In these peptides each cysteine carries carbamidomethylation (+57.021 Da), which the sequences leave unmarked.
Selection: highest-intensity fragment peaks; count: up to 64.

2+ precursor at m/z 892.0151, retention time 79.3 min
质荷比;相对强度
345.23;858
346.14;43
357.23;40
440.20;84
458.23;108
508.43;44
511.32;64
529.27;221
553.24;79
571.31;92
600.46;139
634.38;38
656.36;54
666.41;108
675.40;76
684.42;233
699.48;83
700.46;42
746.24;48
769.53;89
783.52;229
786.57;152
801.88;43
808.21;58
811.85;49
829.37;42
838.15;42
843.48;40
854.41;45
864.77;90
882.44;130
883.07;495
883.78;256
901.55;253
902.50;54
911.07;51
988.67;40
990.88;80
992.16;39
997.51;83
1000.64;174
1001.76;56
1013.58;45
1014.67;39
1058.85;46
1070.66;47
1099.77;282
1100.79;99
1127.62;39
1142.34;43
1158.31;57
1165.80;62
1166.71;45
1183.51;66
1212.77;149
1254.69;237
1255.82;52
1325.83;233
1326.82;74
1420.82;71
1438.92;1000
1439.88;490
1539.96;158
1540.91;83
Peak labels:
1438.92	b15
345.23	y3
883.07	prec-H2O(2+)
1439.88	b15 13C
1099.77	y11
901.55	y9
1254.69	b13
1325.83	y13
684.42	b7
783.52	b8
529.27	y5
1000.64	y10
1539.96	b16
786.57	y8
1212.77	y12
600.46	y6
882.44	b9
458.23	b5
666.41	b7-H2O
1100.79	y11 13C
571.31	b6
769.53	y8-NH3
440.20	b5-H2O
1540.91	b16 13C
699.48	y7
997.51	b10
553.24	b6-H2O
1326.82	y13 13C
1420.82	b15-H2O
511.32	y5-H2O
1165.80	b12-H2O
1001.76	y10 13C
902.50	y9 13C
656.36	a7
1255.82	b13 13C
700.46	y7 13C
Suggested sequence: SGALELIVVDSVAALTPK (99%)
Elemental formula: C80H139N19O26
Calculated mass: 1782.0139 Da
Precursor error: +1.0 ppm
Intensity explained: 81%
Organism: Cutibacterium granulosum
Measured neutral mass: 1782.016 Da
Stretches of unproven order: S1-E5, A14-L15, P17-K18

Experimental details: The sample is from Cutibacterium granulosum DSM 20700. Digestion of the proteins employed trypsin. Acquisition details: instrument Orbitrap Fusion Lumos, fragmentation CID. Fragment m/z values are accurate only to about 0.5.